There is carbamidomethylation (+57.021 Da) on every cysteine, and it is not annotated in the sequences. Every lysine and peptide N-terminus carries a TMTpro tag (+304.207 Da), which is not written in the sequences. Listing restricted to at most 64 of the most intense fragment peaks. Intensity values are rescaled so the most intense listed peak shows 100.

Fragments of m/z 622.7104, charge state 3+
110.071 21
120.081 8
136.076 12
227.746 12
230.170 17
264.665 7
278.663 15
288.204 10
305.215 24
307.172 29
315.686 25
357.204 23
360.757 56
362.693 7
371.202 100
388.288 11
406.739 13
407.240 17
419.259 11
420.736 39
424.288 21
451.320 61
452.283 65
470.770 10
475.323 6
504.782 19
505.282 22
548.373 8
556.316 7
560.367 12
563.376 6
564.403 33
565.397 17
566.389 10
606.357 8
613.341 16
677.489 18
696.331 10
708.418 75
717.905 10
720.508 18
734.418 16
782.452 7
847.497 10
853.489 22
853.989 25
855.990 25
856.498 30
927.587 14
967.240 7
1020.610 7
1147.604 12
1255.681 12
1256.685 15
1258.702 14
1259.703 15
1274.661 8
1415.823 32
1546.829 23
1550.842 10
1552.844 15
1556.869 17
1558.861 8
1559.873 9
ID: NHGQVVSYLLK
Match probability: 99%
PTMs: only the fixed ones
Chemical formula: C73[13C]14H142N18[15N]4O22
Theoretical neutral mass: 1865.1020 Da
Precursor error: +3.9 ppm
Share of listed intensity explained: 35%
Backbone bonds with an ion: 9 of 10
Protein: Ankyrin repeat domain-containing protein 40 (ANKRD40, Q6AI12)
Protein positions: 55-65
Protein's organism: Homo sapiens
Residues the ladder does not order: S7-Y8
Explained peaks: {"110.07": "immonium H", "136.08": "immonium Y", "278.66": "b2²⁺", "305.22": "whole tag", "307.17": "b3²⁺", "362.69": "b4-NH3²⁺", "371.20": "b4²⁺", "419.26": "b1", "420.74": "b5²⁺", "451.32": "y1", "504.78": "b7-H2O²⁺", "505.28": "b7-NH3²⁺", "556.32": "b2", "564.40": "y2", "613.34": "b3", "677.49": "y3", "927.59": "y5"}

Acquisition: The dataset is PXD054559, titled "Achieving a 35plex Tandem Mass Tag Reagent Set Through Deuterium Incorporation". Taxonomy: Homo sapiens. Conditions of this sample: material: cells. Cleavage enzyme: trypsin. Dissociation method: HCD.